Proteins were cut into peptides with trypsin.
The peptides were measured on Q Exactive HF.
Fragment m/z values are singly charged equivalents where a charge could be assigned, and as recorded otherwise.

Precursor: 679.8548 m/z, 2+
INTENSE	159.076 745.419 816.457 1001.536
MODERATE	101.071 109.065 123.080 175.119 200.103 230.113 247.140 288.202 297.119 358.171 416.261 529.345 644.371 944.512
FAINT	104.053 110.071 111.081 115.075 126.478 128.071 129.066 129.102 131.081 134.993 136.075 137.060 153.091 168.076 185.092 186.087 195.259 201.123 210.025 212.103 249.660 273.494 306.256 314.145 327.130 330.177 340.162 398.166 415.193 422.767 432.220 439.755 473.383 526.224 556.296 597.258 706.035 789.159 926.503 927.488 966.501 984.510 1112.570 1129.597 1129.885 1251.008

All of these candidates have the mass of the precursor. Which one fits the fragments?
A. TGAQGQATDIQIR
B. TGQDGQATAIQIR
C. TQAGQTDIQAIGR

TGAQGQATDIQIR, choice A. Matching the b and y ions to the spectrum gives 14 for A, 5 for B and 6 for C.

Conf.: near certain
Peak annotations: immonium Q (101.071); int(GA) (129.066); a2 (131.081); b2 (159.076); y1 (175.119); int(QG) (186.087); int(AQ) (200.103); b3-18 (212.103); b3 (230.113); y2 (288.202); int(QGQ) (314.145); a4 (330.177); b4-18 (340.162); b4 (358.171); b5-17 (398.166); b5 (415.193); y3 (416.261); b6-17 (526.224); y4 (529.345); y10-18^2+ (556.296); b7-17 (597.258); y5 (644.371); y6 (745.419); y7 (816.457); y8-18 (926.503); y8-17 (927.488); y8 (944.512); y9-17 (984.510); y9 (1001.536); y10-17 (1112.570); y10 (1129.597)